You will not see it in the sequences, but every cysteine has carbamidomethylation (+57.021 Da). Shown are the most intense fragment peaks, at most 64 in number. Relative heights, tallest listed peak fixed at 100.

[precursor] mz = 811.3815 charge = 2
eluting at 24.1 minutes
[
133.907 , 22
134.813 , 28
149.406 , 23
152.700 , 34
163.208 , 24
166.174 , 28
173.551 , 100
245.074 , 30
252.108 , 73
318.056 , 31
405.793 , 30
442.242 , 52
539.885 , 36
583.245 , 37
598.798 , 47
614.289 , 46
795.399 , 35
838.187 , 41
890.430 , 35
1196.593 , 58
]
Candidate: HNSSPDTGLVGDHASK
Estimated confidence: very likely, 90%
Modified residues: none | Theoretical neutral mass: 1620.7492 Da | Mass error: -0.5 ppm | Matched intensity: 34% | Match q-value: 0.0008 | Observed mass: 1620.748 Da | Residues whose order the peaks leave open: H1-N2, P5-V10, G11-D12, H13-K16
Fragment assignments: b2 = 252.108, y4 = 442.242, y12^2+ = 598.798, y6 = 614.289, y12 = 1196.593

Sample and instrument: The proteins underwent trypsin digestion. The spectra were recorded on Orbitrap Fusion.